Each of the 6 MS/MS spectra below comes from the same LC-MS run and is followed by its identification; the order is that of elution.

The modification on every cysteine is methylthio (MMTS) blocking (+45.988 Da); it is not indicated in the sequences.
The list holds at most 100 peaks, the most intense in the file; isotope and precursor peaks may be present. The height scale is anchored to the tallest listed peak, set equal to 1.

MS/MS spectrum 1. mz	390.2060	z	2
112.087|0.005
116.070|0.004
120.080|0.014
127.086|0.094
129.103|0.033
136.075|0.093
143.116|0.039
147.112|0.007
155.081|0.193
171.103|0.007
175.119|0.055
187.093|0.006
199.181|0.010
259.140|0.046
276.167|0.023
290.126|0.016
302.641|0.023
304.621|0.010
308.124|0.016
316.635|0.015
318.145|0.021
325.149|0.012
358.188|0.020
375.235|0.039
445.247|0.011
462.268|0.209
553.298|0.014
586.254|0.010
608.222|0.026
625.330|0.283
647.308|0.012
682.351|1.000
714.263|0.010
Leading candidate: PGYSVTR, probability 0.99
Modifications: none | Elemental formula: C34H54N10O11 | Share of listed intensity explained: 87% | Measured neutral mass: 778.397 Da | Cleavage: one end was not made by the enzyme
Fragment annotation: 112.09 immonium R-NH3 | 127.09 a2 | 136.08 immonium Y | 155.08 b2 | 175.12 y1 | 259.14 y2-NH3 | 276.17 y2 | 308.12 int GYS | 318.15 b3 | 375.24 y3 | 462.27 y4 | 625.33 y5 | 682.35 y6

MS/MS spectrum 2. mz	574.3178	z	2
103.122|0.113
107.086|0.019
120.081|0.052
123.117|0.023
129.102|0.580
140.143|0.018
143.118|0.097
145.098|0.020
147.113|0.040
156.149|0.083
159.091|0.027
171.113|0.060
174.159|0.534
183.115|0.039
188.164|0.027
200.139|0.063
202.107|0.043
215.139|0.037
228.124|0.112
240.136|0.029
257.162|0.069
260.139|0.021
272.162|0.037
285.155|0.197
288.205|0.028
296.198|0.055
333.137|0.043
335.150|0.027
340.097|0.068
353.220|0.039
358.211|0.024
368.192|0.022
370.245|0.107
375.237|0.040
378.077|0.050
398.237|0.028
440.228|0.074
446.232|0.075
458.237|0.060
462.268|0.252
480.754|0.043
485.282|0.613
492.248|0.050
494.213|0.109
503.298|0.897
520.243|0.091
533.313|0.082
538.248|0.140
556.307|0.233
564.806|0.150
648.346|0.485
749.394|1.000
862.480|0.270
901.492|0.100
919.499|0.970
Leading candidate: GGIGLTWSSIR isolated at M+1, probability 0.99
Modifications: none | Elemental formula: C51H83N15O15 | Share of listed intensity explained: 48% | Protein match: Lysophospholipase 3 (PLB3, Q08108) | Protein's organism: Saccharomyces cerevisiae | Measured neutral mass: 1146.621 Da (M+1 peak)
Fragment annotation: 143.12 int GI-CO | 159.09 immonium W | 171.11 int GI | 200.14 a3 | 215.14 int LT | 257.16 a4 | 272.16 int GLT | 285.16 b4 | 288.21 y2 | 358.21 y3-NH3 | 370.25 a5 | 375.24 y3 | 398.24 b5 | 458.24 int GLTW | 462.27 y4 | 564.81 parent-H2O 2+ | 648.35 y5 | 749.39 y6 | 862.48 y7 | 901.49 y8-H2O | 919.50 y8

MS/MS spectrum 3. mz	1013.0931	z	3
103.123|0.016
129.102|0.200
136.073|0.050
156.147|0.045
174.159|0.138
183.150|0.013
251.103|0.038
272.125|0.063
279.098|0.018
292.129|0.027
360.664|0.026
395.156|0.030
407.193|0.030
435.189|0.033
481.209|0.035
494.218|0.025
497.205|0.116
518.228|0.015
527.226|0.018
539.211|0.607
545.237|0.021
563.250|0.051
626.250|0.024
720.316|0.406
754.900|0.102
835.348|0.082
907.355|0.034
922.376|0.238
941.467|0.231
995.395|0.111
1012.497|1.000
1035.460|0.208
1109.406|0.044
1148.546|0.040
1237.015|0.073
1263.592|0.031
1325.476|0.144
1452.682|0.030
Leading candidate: GVDYQPGGSSGYDADSDTDILSDPEVCAR isolated at M+2, probability 0.90
Modifications: only the fixed ones | Elemental formula: C124H187N33O52S2 | Share of listed intensity explained: 39% | Protein match: Probable 1,3-beta-glucanosyltransferase GAS3 (GAS3, Q03655) | Protein's organism: Saccharomyces cerevisiae | Measured neutral mass: 3036.257 Da (M+2 peak)
Fragment annotation: 129.10 a2 | 136.07 immonium Y | 251.10 int DY-CO | 272.13 b3 | 279.10 int DY | 292.13 int YQ | 360.66 y6 2+ | 395.16 y3 | 407.19 a4 | 435.19 b4 | 494.22 y4 | 518.23 y9 2+ | 545.24 b5-H2O | 563.25 b5 | 720.32 y6 | 835.35 y7 | 922.38 y8 | 1035.46 y9 | 1148.55 y10 | 1237.02 y24 2+ | 1263.59 y11

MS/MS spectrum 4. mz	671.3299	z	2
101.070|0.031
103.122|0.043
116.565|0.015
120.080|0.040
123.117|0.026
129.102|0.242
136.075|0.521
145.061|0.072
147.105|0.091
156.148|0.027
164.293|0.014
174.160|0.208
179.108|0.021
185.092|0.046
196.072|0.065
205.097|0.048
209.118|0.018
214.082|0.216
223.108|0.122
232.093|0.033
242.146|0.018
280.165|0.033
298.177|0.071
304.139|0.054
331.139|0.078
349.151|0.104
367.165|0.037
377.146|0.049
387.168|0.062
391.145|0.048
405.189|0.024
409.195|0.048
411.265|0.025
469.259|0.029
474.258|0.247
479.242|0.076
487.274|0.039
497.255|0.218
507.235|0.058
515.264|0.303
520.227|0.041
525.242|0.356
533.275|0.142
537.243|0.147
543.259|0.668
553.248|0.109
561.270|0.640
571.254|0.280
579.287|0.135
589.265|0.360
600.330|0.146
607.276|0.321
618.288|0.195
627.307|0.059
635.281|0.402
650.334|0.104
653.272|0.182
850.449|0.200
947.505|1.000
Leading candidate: GSSYPSLLQCLK, probability 0.99
Modifications: only the fixed ones | Elemental formula: C58H96N14O18S2 | Share of listed intensity explained: 34% | Protein match: Trypsin (P00761) | Protein's organism: Sus scrofa | Measured neutral mass: 1340.645 Da | Cleavage: one end was not made by the enzyme
Fragment annotation: 101.07 immonium Q | 129.10 y1-H2O | 136.08 immonium Y | 145.06 b2 | 214.08 b3-H2O | 232.09 b3 | 280.17 int PSL-H2O | 298.18 int PSL | 377.15 b4-H2O | 391.15 int LQC | 409.20 y3 | 474.26 y8 2+ | 520.23 y4-NH3 | 537.24 y4 | 650.33 y5 | 850.45 y7 | 947.51 y8

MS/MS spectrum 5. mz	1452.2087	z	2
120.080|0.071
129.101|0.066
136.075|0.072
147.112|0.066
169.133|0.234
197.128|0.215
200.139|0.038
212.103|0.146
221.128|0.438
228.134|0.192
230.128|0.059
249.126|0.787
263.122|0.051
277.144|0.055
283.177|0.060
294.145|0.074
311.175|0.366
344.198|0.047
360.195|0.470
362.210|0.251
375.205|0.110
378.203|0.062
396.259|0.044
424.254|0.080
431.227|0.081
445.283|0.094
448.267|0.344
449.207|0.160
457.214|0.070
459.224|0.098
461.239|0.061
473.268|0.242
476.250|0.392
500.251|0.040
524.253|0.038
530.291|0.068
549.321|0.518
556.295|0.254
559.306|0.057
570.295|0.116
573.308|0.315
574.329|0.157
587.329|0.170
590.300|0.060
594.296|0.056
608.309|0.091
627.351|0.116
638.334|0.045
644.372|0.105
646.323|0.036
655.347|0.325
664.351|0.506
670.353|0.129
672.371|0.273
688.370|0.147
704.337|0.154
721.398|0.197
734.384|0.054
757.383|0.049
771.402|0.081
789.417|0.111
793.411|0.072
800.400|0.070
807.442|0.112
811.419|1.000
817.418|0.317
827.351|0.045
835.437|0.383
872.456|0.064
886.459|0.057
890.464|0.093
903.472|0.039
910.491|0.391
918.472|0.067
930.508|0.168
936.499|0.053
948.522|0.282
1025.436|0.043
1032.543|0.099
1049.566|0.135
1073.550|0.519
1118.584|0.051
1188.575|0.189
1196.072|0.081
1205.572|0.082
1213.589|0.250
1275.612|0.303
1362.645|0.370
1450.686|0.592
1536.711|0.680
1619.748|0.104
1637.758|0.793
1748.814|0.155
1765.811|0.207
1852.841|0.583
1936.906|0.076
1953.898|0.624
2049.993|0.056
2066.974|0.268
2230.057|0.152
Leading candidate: TFINPVYLTSQTSSSSDYVFDTSLTK isolated at M+2, probability 0.99
Modifications: none | Elemental formula: C130H197N29O46 | Share of listed intensity explained: 71% | Protein match: Glycosylphosphatidylinositol (GPI)-anchored cell wall endoglucanase (EGT2, A6ZSF5) | Protein's organism: Saccharomyces cerevisiae | Measured neutral mass: 2902.403 Da (M+2 peak)
Fragment annotation: 120.08 immonium F | 129.10 y1-H2O | 136.08 immonium Y | 147.11 y1 | 169.13 int PV-CO | 197.13 int PV | 200.14 int IN-CO | 212.10 int NP | 221.13 a2 | 228.13 int IN | 249.13 b2 | 344.20 b3-H2O | 360.20 int PVY | 362.21 b3 | 375.21 int FIN | 378.20 int YLT | 424.25 int INPV | 459.22 b4-NH3 | 476.25 b4 | 549.32 y5 | 573.31 b5 | 655.35 b6-NH3 | 664.35 y6 | 672.37 b6 | 793.41 y7-H2O | 807.44 a7 | 811.42 y7 | 817.42 b7-H2O | 835.44 b7 | 910.49 y8 | 930.51 b8-H2O | 948.52 b8 | 1032.54 b9-NH3 | 1049.57 b9 | 1073.55 y9 | 1118.58 b10-H2O | 1188.58 y10 | 1213.59 y22 2+ | 1275.61 y11 | 1362.65 y12 | 1536.71 y14 | 1619.75 y15-H2O | 1637.76 y15 | 1765.81 y16 | 1852.84 y17 | 1953.90 y18 | 2066.97 y19 | 2230.06 y20

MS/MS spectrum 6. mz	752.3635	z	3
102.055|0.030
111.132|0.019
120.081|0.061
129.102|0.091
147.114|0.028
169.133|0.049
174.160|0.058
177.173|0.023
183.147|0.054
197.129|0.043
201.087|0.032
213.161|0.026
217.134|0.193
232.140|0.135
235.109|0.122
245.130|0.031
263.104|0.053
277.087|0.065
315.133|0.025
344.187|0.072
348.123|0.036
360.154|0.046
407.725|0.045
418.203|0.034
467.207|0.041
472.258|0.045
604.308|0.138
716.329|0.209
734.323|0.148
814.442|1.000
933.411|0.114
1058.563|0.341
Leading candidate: DFPVFQNAEM[Oxidation]PFPISVADGR isolated at M+2, probability 0.90
Modifications: oxidation on M10 | Elemental formula: C102H149N25O31S | Share of listed intensity explained: 79% | Protein match: Lysophospholipase 3 (PLB3, Q08108) | Protein's organism: Saccharomyces cerevisiae | Measured neutral mass: 2254.069 Da (M+2 peak)
Fragment annotation: 102.06 immonium E | 120.08 immonium F | 169.13 int PV-CO | 197.13 int PV | 201.09 int AE | 217.13 int FP-CO | 232.14 y2 | 235.11 a2 | 245.13 int FP | 263.10 b2 | 277.09 int EM[Oxidation] | 348.12 int AEM[Oxidation] | 360.15 b3 | 407.73 y8 2+ | 418.20 y4 | 472.26 y9-H2O 2+ | 604.31 y6 | 716.33 b6-H2O | 814.44 y8 | 1058.56 y10

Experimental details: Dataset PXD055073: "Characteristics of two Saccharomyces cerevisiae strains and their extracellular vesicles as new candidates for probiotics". Sampled organism(s): Saccharomyces cerevisiae. Dried EV pellets were lysed in SDS/TCEP, alkylated with MMTS, processed by SP3 and digested with trypsin. Peptides ran on an Evosep One with an 88-min C18 gradient and an Orbitrap Exploris 480, positive-mode DDA with HCD. Proteins were cut into peptides with trypsin.